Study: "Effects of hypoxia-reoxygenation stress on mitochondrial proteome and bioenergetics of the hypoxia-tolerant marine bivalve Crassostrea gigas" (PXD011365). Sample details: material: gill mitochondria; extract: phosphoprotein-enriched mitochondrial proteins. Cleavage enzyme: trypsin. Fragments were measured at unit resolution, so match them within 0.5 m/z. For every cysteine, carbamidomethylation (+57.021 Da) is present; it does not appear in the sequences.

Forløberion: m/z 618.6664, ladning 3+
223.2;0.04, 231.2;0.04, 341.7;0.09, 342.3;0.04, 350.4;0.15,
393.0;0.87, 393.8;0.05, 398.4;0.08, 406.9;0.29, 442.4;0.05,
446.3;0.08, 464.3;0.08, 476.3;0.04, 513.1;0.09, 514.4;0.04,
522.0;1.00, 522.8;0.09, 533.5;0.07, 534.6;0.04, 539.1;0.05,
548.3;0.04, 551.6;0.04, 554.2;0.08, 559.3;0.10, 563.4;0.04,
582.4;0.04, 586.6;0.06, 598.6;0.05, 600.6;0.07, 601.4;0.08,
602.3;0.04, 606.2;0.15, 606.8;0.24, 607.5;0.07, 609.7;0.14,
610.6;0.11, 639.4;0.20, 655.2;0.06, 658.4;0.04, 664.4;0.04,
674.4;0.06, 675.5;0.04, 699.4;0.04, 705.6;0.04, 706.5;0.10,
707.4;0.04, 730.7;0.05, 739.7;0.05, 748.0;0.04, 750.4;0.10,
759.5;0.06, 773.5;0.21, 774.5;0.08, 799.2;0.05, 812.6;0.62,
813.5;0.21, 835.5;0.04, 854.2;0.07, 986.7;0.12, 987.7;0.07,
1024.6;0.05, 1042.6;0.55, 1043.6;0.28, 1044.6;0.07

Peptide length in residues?
Peptide length = 17 residues.

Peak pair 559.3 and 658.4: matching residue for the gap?
For a gap of 99.1, the match is valine (V), with residue mass 99.1.

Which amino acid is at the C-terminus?
Lysine, K.

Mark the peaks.
m/z 231.2: b2+
m/z 350.4: b6++
m/z 406.9: b7++ or y8-H2O++
m/z 446.3: y4+
m/z 513.1: b9++ or y10-H2O++
m/z 522.0: y10++
m/z 548.3: b10++
m/z 559.3: y5+
m/z 639.4: b12-H2O++
m/z 658.4: y6+
m/z 699.4: b6+
m/z 748.0: y14++
m/z 759.5: y7+
m/z 812.6: y15++ or b7+
m/z 1042.6: y10+
m/z 1043.6: y10+ M+1

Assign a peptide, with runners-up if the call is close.
TEEKNPLPDATVIGLEK
Confidence: 99%

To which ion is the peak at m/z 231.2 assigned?
m/z 231.2 represents b2+, namely the first 2 residues (TE), charge 1+.

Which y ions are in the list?
y4, y5, y6, y7, y10 and y14.

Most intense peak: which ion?
At m/z 522.0 the ion is y10++, which denotes the last 10 residues (PDATVIGLEK), charge 2+.

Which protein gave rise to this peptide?
Thymosin beta-4 (CGI_10009700, K1QM61), residues 214 to 230.